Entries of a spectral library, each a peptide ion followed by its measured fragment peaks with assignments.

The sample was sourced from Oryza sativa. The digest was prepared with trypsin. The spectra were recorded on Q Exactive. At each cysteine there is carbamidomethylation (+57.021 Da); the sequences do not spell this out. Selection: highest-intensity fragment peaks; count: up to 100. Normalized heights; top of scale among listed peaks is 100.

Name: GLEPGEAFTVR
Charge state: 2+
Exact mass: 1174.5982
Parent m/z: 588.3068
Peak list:
102.055, 27 = imm E
104.053, 11
110.072, 7
120.081, 20 = imm F
121.421, 4
129.103, 7
131.070, 11
136.076, 12
138.125, 5
142.426, 5
143.071, 6
143.118, 100 = a2+
147.102, 37
155.081, 11 = internal PG
165.054, 5
171.113, 65 = b2+
175.119, 22 = y1+
182.081, 6
185.165, 8
187.072, 23 = internal GE
205.107, 10
225.914, 5
246.262, 5
322.189, 7
375.235, 9 = y3+
387.043, 5
395.160, 6
438.733, 48 = y8++
522.301, 12 = y4+
593.341, 30 = y5+
595.800, 6
722.374, 17
723.624, 6
779.405, 43 = y7+
876.461, 97 = y8+
877.452, 8
//
Estimated probability: 99%

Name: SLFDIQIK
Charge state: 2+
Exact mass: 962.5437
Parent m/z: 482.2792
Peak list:
120.081, 31 = imm F
133.086, 4
147.113, 5 = y1+
173.129, 100 = a2+
201.124, 20 = b2+
242.151, 5 = internal IQ
260.197, 14 = y2+
357.175, 4 = internal DIQ
376.189, 5 = internal LFD
388.261, 4
418.241, 5
501.341, 14 = y4+
616.367, 7 = y5+
727.743, 4
757.387, 4
763.436, 18 = y6+
//
Estimated probability: 90%
Other candidates: ISDFGLAIK, probability 5%